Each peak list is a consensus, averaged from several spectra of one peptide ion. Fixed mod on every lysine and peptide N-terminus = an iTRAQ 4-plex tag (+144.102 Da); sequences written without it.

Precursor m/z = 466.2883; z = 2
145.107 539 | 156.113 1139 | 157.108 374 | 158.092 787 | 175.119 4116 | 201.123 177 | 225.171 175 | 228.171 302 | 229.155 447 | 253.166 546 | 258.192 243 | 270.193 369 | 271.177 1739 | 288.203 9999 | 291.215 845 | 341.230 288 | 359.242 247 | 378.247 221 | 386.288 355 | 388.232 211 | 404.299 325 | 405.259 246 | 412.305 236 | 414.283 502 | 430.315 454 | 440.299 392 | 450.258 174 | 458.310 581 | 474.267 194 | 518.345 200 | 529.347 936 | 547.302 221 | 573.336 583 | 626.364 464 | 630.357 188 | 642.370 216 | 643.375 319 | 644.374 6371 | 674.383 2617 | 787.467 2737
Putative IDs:
1) LTVADIR, 99%
Mods: only the fixed ones; Elemental formula: C38[13C]3H74N11[15N]O12; Calculated mass: 930.5620 Da; Residues whose order the peaks leave open: none
Identified fragments: y2 at 288.203 | b5 at 644.374 | y1 at 175.119 | y6 at 674.383 | y2-NH3 at 271.177 | b4 at 529.347 | y1-NH3 at 158.092 | y5 at 573.336 | b3 at 458.310 | whole tag at 145.107 | b5-H2O at 626.364 | a3 at 430.315 | b3-H2O at 440.299 | y1-H2O at 157.108 | y2-H2O at 270.193 | b2-H2O at 341.230 | b2 at 359.242 | b1 at 258.192 | y4 at 474.267 | internal-TV at 201.123

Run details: Organism of origin: Plasmodium falciparum. The fragments were produced by HCD.